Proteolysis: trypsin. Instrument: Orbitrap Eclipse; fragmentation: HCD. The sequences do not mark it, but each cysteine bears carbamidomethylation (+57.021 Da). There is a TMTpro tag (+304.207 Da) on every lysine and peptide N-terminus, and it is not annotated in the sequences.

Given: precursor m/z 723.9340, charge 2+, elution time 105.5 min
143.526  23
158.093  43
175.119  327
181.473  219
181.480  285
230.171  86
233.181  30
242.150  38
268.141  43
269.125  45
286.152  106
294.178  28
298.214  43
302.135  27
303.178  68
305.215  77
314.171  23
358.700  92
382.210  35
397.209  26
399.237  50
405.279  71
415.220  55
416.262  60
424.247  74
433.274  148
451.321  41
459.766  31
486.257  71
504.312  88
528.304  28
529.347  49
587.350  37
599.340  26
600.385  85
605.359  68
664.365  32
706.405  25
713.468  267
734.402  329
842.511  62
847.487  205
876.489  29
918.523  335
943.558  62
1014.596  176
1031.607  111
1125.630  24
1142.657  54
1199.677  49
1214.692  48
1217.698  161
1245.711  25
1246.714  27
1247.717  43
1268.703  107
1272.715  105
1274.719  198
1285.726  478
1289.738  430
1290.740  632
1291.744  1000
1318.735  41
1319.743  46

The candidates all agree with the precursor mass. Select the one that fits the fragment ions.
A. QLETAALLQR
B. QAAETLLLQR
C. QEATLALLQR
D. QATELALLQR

D, which is QATELALLQR. Count of matched b and y ions: 10 for A, 10 for B, 12 for C and 16 for D.

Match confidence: secure
Annotation: y1 (175.119), y2 (303.178), y3 (416.262), y4 (529.347), y5 (600.385), y6 (713.468), y7 (842.511), y8 (943.558), y9 (1014.596), b1 (433.274), b2 (504.312), b3 (605.359), b4 (734.402), b5 (847.487), b6 (918.523), b7 (1031.607), y1-NH3 (158.093), y2-NH3 (286.152), y3-NH3 (399.237), b3-H2O (587.350), a1 (405.279), a4 (706.405), internal LAL (298.214), internal ATE (302.135), internal ELA (314.171), internal ATEL (415.220), whole tag (305.215)